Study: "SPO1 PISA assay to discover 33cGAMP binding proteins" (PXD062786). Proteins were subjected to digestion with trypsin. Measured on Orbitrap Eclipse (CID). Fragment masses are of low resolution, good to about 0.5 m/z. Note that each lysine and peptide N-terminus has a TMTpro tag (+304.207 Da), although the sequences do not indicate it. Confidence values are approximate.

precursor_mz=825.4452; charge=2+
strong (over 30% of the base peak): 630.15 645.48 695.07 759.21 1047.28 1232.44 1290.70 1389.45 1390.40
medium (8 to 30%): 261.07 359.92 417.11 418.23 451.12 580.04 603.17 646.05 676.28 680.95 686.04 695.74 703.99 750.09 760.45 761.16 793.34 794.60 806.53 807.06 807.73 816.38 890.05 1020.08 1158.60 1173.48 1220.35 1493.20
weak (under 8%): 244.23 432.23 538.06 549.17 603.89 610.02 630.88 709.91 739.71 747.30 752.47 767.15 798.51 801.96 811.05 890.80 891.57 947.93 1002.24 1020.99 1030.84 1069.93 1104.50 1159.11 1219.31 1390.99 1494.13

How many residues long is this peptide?
Number of residues: 13.

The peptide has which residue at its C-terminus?
Asparagine [N].

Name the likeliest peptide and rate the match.
1. IVINM(ox)GVGDAVQN (confidence 99%)

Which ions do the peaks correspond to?
y2 = 261.07; y3 = 359.92; b1 = 418.23; y6 = 603.17; b3 = 630.15; y8 = 759.21; parent-H2O 2+ = 816.38; y10-H2O = 1002.24; y10 = 1020.08; y10 isotope = 1020.99; b7 = 1047.28; b8 = 1104.50; y12 = 1232.44; b10 = 1290.70; b11 = 1389.45; b11 isotope = 1390.40

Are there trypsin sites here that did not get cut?
No, none.

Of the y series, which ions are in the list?
y2, y3, y6, y8, y10 and y12.